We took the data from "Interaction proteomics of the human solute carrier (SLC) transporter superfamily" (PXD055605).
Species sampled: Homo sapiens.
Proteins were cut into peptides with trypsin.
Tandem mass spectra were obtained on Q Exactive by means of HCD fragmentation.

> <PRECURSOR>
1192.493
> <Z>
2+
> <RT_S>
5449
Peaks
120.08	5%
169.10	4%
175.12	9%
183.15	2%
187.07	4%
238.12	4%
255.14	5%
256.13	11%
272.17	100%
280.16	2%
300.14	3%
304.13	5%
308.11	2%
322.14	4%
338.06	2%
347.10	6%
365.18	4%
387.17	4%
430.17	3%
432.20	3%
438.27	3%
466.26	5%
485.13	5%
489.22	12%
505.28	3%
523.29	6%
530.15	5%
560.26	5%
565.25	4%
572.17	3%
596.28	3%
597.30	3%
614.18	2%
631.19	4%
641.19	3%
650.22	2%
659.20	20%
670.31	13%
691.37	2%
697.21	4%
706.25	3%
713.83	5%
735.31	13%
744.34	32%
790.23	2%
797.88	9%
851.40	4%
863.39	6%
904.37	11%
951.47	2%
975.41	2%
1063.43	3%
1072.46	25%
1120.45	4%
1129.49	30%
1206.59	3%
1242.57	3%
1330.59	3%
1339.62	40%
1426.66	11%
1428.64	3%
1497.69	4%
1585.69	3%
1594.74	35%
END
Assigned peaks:
120.08  immonium F
169.10  int. PA
175.12  y1
187.07  int. GE
238.12  int. PAS-18
255.14  y2-17
256.13  int. PAS
272.17  y2
300.14  int. MPA
304.13  b3-18
322.14  b3
338.06  int. C(+47.98)GE
387.17  int. MPAS
432.20  y3
466.26  int. PASPL
485.13  int. FC(+47.98)GE
489.22  y4
523.29  int. PASPLG
530.15  b5
560.26  y5
565.25  y11^2
596.28  int. PLGPAC(+57.02)
641.19  b6-18
659.20  b6
670.31  y13^2
713.83  y14^2
744.34  y7
797.88  y16^2
863.39  y17^2
904.37  y8
975.41  y9
1072.46  y10
1129.49  y11
1242.57  y12
1339.62  y13
1426.66  y14
1497.69  y15
1594.74  y16
First choice: SSFC(+47.98)GEMPASPLGPAC(+57.02)PSAGC(+57.02)PR [highly likely, 90%]
Modifications: trioxidation on C4, carbamidomethylation on C16 and carbamidomethylation on C21; Bond coverage: 18 of 22; Neutral mass: 2382.971 Da; Order not fixed by the main ion series: S1-F3, C4-G5, P17-S18